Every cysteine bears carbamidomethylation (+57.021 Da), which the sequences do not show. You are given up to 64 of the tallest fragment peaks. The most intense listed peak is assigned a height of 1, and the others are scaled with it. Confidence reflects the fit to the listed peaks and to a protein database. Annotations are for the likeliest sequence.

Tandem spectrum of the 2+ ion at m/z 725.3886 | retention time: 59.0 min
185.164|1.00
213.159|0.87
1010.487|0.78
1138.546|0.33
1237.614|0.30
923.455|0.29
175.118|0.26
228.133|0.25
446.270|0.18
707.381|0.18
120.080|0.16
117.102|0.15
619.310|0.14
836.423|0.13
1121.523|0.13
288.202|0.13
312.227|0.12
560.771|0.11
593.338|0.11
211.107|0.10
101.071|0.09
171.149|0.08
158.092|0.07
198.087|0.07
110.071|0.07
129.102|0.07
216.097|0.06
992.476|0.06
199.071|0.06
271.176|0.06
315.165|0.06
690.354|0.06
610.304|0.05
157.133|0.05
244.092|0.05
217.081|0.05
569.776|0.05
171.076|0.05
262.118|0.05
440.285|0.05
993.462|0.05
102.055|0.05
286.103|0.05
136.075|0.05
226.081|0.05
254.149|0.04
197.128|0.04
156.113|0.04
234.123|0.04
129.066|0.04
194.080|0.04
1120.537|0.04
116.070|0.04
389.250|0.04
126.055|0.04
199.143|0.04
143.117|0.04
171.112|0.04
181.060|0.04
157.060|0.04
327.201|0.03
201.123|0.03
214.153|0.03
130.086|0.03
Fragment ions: 175.12 = y1 | 288.20 = y2 | 389.25 = y3 | 446.27 = y4 | 593.34 = y5 | 707.38 = y6 | 836.42 = y7 | 923.46 = y8 | 1010.49 = y9 | 1138.55 = y10 | 569.78 = y10^2+ | 1237.61 = y11 | 619.31 = y11^2+ | 213.16 = b2 | 312.23 = b3 | 440.29 = b4 | 158.09 = y1-17 | 271.18 = y2-17 | 690.35 = y6-17 | 992.48 = y9-18 | 993.46 = y9-17 | 1120.54 = y10-18 | 1121.52 = y10-17 | 560.77 = y10-18^2+ | 610.30 = y11-18^2+ | 185.16 = a2 | 171.15 = internal VV-28 | 198.09 = internal QS-18 | 199.07 = internal SE-18 | 199.14 = internal VV | 216.10 = internal QS | 217.08 = internal SE | 226.08 = internal EN-18 | 228.13 = internal VQ | 234.12 = internal NF-28 | 244.09 = internal EN | 262.12 = internal NF | 315.17 = internal VQS | 327.20 = internal VVQ | 101.07 = imm Q | 102.06 = imm E | 120.08 = imm F
Candidate: IVVQSSENFGTLR
Chance of being right: 0.99
PTMs: none
Chemical formula: C63H104N18O21
Calculated monoisotopic mass: 1448.7623 Da
Error: +0.2 ppm
Share of listed intensity explained: 86%
Backbone bonds with an ion: 11 of 12
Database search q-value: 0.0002
Protein match: Uncharacterized protein (Bma-dig-1, A0A4E9F4E4)
Residues: 1151-1163
Protein's organism: Brugia malayi
Order not fixed by the main ion series: I1-V2

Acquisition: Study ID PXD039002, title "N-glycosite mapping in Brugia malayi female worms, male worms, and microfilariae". The sample material stems from Brugia malayi. Conditions of this sample: material: microfilariae; time: microfilariae; treatment: PNGase F deglycosylation in 18O water; extract: total tryptic peptides (no enrichment). Protease: trypsin. Spectra were recorded on Q Exactive using HCD fragmentation.